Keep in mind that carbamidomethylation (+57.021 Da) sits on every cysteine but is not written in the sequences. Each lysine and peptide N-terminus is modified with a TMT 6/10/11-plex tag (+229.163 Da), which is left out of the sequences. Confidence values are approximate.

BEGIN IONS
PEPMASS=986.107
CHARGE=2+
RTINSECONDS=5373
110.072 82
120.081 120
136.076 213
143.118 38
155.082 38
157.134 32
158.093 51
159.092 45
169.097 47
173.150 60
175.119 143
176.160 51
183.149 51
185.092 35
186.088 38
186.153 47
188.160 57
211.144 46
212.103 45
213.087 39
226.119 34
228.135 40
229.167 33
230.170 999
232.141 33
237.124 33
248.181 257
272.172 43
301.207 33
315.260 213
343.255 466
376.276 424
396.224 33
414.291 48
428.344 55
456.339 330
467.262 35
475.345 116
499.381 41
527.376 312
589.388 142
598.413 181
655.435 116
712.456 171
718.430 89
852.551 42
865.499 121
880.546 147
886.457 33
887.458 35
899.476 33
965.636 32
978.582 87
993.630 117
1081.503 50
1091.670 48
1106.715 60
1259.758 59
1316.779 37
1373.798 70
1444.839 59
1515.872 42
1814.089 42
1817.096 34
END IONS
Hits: {"LLAAGGPALLFENVK": "almost certain"}
Mods: only the fixed ones | Elemental formula: C87[13C]8H157N19[15N]2O23 | Theoretical neutral mass: 1970.1970 Da | Intensity explained: 73% | Bond coverage: 13 of 14 | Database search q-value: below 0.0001 | Protein: 3-octaprenyl-4hydroxybenzoate decarboxylase (Synpcc7942_2588, Q31K01) | Protein's organism: Synechococcus elongatus
Peak assignments: 376.276 = y1 | 475.345 = y2 | 589.388 = y3 | 718.430 = y4 | 865.499 = y5 | 978.582 = y6 | 1091.670 = y7 | 1259.758 = y9 | 1316.779 = y10 | 1373.798 = y11 | 1444.839 = y12 | 1515.872 = y13 | 343.255 = b1 | 456.339 = b2 | 527.376 = b3 | 598.413 = b4 | 655.435 = b5 | 712.456 = b6 | 880.546 = b8 | 993.630 = b9 | 1106.715 = b10 | 315.260 = a1 | 428.344 = a2 | 499.381 = a3 | 852.551 = a8 | 965.636 = a9 | 155.082 = GP internal | 169.097 = PA internal | 186.088 = AGG internal | 212.103 = GGP internal | 226.119 = GPA internal | 120.081 = F immonium | 230.170 = intact tag

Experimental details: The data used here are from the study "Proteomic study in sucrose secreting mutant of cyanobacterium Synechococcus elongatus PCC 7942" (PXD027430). The sample material stems from Synechococcus elongatus PCC 7942 = FACHB-805. Sample details: strain: PCC 7942. Protein digestion was performed with trypsin. Instrument = Q Exactive HF.